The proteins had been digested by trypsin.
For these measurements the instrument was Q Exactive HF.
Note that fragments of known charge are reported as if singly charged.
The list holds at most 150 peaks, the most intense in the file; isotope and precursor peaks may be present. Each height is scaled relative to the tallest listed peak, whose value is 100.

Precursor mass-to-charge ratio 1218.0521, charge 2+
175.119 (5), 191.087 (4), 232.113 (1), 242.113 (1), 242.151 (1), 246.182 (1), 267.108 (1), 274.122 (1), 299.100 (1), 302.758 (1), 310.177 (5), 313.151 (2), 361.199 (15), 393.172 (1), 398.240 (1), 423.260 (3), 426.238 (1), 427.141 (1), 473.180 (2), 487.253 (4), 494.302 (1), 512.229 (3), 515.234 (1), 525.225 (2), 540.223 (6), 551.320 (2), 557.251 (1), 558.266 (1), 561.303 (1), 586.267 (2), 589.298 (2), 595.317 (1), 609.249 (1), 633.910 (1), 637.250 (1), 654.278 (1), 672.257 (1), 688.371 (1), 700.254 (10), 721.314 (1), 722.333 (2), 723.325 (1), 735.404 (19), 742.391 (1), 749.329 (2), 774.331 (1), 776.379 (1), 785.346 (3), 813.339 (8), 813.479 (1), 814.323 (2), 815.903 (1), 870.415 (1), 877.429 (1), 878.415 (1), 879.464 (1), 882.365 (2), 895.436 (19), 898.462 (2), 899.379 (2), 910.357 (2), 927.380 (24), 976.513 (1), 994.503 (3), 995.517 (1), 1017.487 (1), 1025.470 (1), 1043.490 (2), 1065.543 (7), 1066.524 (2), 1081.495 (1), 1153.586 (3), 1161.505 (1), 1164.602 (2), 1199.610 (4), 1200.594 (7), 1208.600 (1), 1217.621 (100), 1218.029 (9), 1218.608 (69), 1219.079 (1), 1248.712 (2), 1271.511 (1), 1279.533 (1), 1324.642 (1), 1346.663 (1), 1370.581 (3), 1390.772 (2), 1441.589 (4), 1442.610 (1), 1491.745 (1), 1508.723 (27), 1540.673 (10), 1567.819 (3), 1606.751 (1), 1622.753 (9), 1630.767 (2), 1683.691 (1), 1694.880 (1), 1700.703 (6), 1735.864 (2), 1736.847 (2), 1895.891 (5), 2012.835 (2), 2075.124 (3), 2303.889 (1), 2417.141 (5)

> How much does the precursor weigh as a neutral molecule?
With 1.00728 as the proton mass, (m/z − 1.00728) × 2 = 2434.090 Da.

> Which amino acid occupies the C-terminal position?
K = lysine.

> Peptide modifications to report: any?
Yes (carbamidomethylation on C2, carbamidomethylation on C5, carbamidomethylation on C10 and carbamidomethylation on C14).

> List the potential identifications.
- IC[Carbamidomethyl]EHC[Carbamidomethyl]LNPSC[Carbamidomethyl]VAVC[Carbamidomethyl]PSGALYK | high, 99%

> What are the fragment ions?
242.113 int PSG, 242.151 int GAL, 267.108 int EH, 274.122 b2, 310.177 y2, 313.151 int PSGA, 423.260 y3, 426.238 int PSGAL, 427.141 int C[Carbamidomethyl]EH, 494.302 y4, 512.229 a4, 525.225 int HC[Carbamidomethyl]LN, 540.223 b4, 551.320 y5, 589.298 int PSGALY, 672.257 a5, 700.254 b5, 721.314 b12++, 735.404 y7, 785.346 a6, 813.339 b6, 877.429 y8-H2O, 878.415 y8-NH3, 895.436 y8, 899.379 b15++, 910.357 b7-NH3, 927.380 b7, 994.503 y9, 1065.543 y10, 1081.495 y19++, 1161.505 y20++, 1164.602 y11, 1271.511 b10, 1324.642 y12, 1370.581 b11, 1441.589 b12, 1508.723 y14, 1540.673 b13, 1622.753 y15, 1683.691 b14-NH3, 1700.703 b14, 1735.864 y16, 1895.891 y17, 2012.835 b18

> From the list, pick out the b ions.
b2, b4, b5, b6, b7, b10, b11, b12, b13, b14, b15 and b18.

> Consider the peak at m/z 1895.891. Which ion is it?
What appears at m/z 1895.891 is y17, namely the last 17 residues (CLNPSCVAVCPSGALYK), charge 1+.

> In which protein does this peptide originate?
Respiratory nitrate reductase 2 beta chain (narY1, A0ABY3YT64), residues 188 to 208 (shared; other genes: 1).